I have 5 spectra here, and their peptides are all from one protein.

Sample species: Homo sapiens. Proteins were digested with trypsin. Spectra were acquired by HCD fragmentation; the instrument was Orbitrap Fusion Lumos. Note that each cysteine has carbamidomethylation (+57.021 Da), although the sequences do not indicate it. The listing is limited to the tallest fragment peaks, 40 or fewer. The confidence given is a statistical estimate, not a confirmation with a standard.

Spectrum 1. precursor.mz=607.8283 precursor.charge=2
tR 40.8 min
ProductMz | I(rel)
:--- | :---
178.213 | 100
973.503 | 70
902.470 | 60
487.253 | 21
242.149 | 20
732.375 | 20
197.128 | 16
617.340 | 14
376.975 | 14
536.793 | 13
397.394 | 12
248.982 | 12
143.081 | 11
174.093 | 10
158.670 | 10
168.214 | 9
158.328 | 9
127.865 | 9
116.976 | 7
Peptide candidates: {"AAVAGLDK(+114.04)AER": "very strong"}
Peaks accounted for: y4 617.34, y5 732.38, y7 902.47, y8 973.50, y8(2+) 487.25, y9(2+) 536.79, b2 143.08, b3 242.15

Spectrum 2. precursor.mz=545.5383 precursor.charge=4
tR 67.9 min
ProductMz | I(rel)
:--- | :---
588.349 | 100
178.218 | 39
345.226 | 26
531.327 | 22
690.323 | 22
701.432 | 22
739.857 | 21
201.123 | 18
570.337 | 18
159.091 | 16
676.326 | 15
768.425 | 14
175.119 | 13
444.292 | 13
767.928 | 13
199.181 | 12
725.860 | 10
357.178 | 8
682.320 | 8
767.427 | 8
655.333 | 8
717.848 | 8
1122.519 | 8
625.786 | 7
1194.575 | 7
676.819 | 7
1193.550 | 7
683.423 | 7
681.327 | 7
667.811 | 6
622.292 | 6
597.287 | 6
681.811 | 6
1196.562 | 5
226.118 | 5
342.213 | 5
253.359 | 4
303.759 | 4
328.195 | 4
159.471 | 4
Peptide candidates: {"DIQQHK(+114.04)EEAWVIGSVVAR": "very strong"}
Peaks accounted for: y1 175.12, y3 345.23, y4 444.29, y5 531.33, y6 588.35, y7 701.43, b3 357.18, b5 622.29, b8 1122.52, b9 1193.55, b9(2+) 597.29, b10(2+) 690.32, b11(2+) 739.86, y3-NH3 328.20, y6-H2O 570.34, y7-H2O 683.42, y7-H2O(2+) 342.21, b10-NH3(2+) 681.81, a2 201.12, Imm-W 159.09

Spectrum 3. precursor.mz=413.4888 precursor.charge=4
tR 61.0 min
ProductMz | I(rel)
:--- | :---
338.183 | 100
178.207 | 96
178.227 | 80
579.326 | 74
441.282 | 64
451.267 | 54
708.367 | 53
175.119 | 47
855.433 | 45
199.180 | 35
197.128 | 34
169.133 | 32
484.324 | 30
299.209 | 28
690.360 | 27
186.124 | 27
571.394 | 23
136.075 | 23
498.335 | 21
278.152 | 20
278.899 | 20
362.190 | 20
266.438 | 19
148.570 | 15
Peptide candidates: {"KGLAAIK(+114.04)FEGAIYR": "very strong"}
Peaks accounted for: y1 175.12, y2 338.18, y3 451.27, y5 579.33, y6 708.37, y7 855.43, b2 186.12, b3 299.21, b5 441.28, y6-H2O 690.36, Imm-Y 136.08

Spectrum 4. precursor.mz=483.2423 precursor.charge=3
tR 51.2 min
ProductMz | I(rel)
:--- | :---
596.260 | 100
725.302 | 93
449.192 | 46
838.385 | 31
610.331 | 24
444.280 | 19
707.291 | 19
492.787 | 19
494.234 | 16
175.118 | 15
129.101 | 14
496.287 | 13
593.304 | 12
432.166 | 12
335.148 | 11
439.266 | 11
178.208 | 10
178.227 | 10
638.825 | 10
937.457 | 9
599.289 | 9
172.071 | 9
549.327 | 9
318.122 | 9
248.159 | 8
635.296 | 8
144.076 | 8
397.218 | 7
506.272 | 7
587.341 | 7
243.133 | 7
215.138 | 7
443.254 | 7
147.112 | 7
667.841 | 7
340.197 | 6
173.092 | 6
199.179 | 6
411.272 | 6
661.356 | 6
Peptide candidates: {"NGPK(+114.04)VLEFNCR": "very strong"}
Peaks accounted for: y1 175.12, y2 335.15, y3 449.19, y4 596.26, y5 725.30, y6 838.39, y7 937.46, y9(2+) 638.83, b2 172.07, b5 610.33, y2-NH3 318.12, y3-NH3 432.17, y5-H2O 707.29, b4-NH3 494.23, b5-NH3 593.30, a2 144.08, internal-LE-CO 215.14, internal-LE 243.13, internal-PK(+114.04) 340.20, internal-GPK(+114.04) 397.22, internal-PK(+114.04)V 439.27, internal-GPK(+114.04)V 496.29

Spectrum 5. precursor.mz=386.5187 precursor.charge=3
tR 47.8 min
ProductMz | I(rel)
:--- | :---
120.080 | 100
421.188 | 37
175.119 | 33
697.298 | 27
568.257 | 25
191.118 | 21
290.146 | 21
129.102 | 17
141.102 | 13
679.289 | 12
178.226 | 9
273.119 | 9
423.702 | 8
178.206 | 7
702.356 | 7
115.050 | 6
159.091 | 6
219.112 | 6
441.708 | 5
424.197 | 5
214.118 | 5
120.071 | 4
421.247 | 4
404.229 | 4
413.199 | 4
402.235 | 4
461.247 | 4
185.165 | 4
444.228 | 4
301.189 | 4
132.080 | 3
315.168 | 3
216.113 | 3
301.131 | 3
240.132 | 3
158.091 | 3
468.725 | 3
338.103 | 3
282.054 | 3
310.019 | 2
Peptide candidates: {"FAK(+114.04)EFMDR": "very strong"}
Peaks accounted for: y1 175.12, y2 290.15, y3 421.19, y4 568.26, y5 697.30, b2 219.11, b3 461.25, y1-NH3 158.09, y2-NH3 273.12, y5-H2O 679.29, b3-NH3 444.23, a2 191.12, Imm-F 120.08

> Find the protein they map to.
Trifunctional purine biosynthetic protein adenosine-3 (GART, P22102).

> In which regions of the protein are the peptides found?
FAKEFMDR (109-116), NGPKVLEFNCR (282-292), KGLAAIKFEGAIYR (405-418), DIQQHKEEAWVIGSVVAR (752-769), AAVAGLDKAER (845-855).

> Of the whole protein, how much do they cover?
In residues: 62 of 1010, or 6%.